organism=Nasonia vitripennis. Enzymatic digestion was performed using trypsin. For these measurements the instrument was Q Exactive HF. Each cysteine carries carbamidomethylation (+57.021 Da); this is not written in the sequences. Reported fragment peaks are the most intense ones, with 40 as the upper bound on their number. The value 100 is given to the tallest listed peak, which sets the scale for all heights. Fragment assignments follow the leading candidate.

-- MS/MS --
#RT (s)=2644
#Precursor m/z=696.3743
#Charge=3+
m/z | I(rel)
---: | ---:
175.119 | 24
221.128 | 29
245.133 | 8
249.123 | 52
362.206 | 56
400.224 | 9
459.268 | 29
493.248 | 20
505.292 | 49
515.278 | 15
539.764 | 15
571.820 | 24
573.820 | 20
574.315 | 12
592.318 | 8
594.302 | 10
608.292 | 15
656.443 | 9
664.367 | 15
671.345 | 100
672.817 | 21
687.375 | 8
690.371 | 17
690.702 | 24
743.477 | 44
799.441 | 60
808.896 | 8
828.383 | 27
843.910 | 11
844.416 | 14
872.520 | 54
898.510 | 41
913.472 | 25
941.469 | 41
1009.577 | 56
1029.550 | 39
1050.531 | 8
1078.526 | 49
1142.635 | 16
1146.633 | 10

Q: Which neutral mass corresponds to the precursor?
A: Taking the proton mass 1.00728 off the m/z and then multiplying by 3 gives 2086.101 Da.

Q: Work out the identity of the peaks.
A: 175.119: y(1); 249.123: b(4)-NH3 2+; 505.292: y(9) 2+; 539.764: b(9) 2+; 573.820: y(10) 2+; 608.292: b(10) 2+; 656.443: y(6); 672.817: b(11) 2+; 690.371: precursor-H2O 3+; 690.702: precursor-H2O 3+ M+1; 743.477: y(7); 828.383: b(7); 843.910: b(15) 2+; 844.416: b(15) 2+ M+1; 872.520: y(8); 913.472: a(8); 941.469: b(8); 1009.577: y(9); 1050.531: a(9); 1078.526: b(9); 1146.633: y(10)

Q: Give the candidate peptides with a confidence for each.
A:
- RDLEEANIHHESALAILR - very strong

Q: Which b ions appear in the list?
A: b7, b8, b9, b10, b11 and b15.

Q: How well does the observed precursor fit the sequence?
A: The m/z should be 696.3713 in theory, so the error is +4.4 ppm.

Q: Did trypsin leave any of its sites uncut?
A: 1: after R1.

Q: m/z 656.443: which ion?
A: You are looking at y(6) at m/z 656.443, which corresponds to the last 6 residues (ALAILR), charge 1+.